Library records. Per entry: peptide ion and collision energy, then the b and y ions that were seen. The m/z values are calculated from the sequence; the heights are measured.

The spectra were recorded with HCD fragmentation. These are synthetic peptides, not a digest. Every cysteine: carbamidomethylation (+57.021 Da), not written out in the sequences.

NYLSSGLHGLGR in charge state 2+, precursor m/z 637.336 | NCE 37
175.119 10 y(1)
232.140 5 y(2)
278.114 32 b(2)
345.224 2 y(3)
391.198 19 b(3)
398.725 7 y(8)++
402.246 24 y(4)
442.241 11 y(9)++
498.783 2 y(10)++
539.305 22 y(5)
709.410 22 y(7)
796.442 32 y(8)
883.474 100 y(9)
996.559 53 y(10)

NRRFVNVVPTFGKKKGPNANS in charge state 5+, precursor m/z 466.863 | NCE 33
106.050 17 y(1)
337.198 3 b(5)++
394.220 87 b(6)++
395.228 8 b(10)+++
443.754 100 b(7)++
444.251 46 b(11)+++
493.288 39 b(8)++
515.291 2 y(15)+++
541.815 4 b(9)++
553.306 7 y(16)+++
574.321 3 b(4)
592.338 22 b(10)++
610.360 1 b(16)+++
624.838 2 y(12)++
642.711 2 b(17)+++
665.873 8 b(11)++
673.365 11 y(13)++
694.383 6 b(12)++
704.404 3 b(19)+++
758.431 2 b(13)++

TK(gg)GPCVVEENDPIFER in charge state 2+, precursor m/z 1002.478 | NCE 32
175.119 9 y(1)
304.162 5 y(2)
344.193 14 b(2)
401.214 8 b(3)
451.230 7 y(3)
564.314 1 y(4)
658.298 1 b(5)
661.367 100 y(5)
757.366 5 b(6)
776.394 4 y(6)
802.375 2 y(13)++
830.885 1 y(14)++
856.435 5 b(7)
890.437 9 y(7)
951.954 3 y(15)++
985.477 3 b(8)
1019.479 14 y(8)
1148.522 27 y(9)
1247.590 29 y(10)
1346.659 9 y(11)
1506.689 4 y(12)
1603.742 9 y(13)
1660.764 22 y(14)

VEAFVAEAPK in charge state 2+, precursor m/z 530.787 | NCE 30
147.113 4 y(1)
229.118 100 b(2)
244.166 26 y(2)
300.155 32 b(3)
307.679 1 y(6)++
315.203 17 y(3)
381.213 2 y(7)++
444.245 8 y(4)
447.224 8 b(4)
515.282 34 y(5)
614.351 36 y(6)
761.419 33 y(7)
832.456 96 y(8)
961.499 21 y(9)

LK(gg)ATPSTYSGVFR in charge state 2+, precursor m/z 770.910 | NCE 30
175.119 3 y(1)
322.187 3 y(2)
356.229 12 b(2)
427.266 11 b(3)
478.277 3 y(4)
507.256 2 y(9)++
528.314 12 b(4)
557.780 1 y(10)++
565.309 4 y(5)
714.367 8 y(12)++
728.373 4 y(6)
829.420 4 y(7)
916.452 6 y(8)
1013.505 100 y(9)
1114.553 33 y(10)
1185.590 75 y(11)

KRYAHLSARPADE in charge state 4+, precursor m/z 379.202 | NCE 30
148.060 13 y(1)
263.087 2 y(2)
285.203 2 b(2)
286.164 2 b(7)+++
328.685 100 b(5)++
361.877 17 b(9)+++
385.227 33 b(6)++
394.228 6 b(10)+++
417.907 20 b(11)+++
428.743 5 b(7)++
448.267 1 b(3)
456.249 75 b(12)+++
464.262 2 b(8)++
519.304 7 b(4)
542.312 2 b(9)++
626.357 1 b(11)++
656.363 14 b(5)